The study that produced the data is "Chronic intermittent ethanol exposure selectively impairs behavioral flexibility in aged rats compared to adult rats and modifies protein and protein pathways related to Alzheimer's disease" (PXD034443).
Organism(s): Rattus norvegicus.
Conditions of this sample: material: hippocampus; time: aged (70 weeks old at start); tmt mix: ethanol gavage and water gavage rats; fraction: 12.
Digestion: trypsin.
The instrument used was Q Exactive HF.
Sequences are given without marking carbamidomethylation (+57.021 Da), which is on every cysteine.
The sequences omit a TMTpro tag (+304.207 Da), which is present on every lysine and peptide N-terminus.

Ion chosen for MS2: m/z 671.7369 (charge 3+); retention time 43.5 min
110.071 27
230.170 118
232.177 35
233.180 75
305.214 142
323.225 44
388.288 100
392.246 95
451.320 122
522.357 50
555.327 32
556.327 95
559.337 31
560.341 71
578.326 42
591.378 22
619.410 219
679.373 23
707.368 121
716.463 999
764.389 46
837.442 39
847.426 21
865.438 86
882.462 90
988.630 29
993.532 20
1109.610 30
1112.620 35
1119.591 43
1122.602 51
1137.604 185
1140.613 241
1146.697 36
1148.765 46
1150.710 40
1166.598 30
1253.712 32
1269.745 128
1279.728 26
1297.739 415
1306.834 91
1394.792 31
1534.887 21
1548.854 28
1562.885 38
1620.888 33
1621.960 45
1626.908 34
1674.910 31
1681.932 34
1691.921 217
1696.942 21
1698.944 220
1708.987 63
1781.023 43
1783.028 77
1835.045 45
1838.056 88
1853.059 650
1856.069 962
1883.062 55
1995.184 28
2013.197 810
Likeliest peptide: SWEGTKPPAK - 99%
Mods: only the fixed ones
Chemical formula: C74[13C]21H152N16[15N]6O24
Theoretical neutral mass: 2012.1876 Da
Bonds covered: 9 of 9
Precursor neutral mass: 2012.189 Da
Stretches of unproven order: none
Fragment matches: 716.463 [y4], 2013.197 [prec], 1297.739 [b6], 619.410 [y3], 305.214 [whole tag], 1269.745 [a6], 451.320 [y1], 707.368 [b3], 392.246 [b1], 1306.834 [y7], 865.438 [b5], 522.357 [y2], 1148.765 [y5], 764.389 [b4], 1621.960 [y9], 578.326 [b2], 837.442 [a5], 1562.885 [b9], 1394.792 [b7], 1279.728 [b6-H2O], 679.373 [a3], 591.378 [GTK internal], 847.426 [b5-H2O], 1534.887 [a9]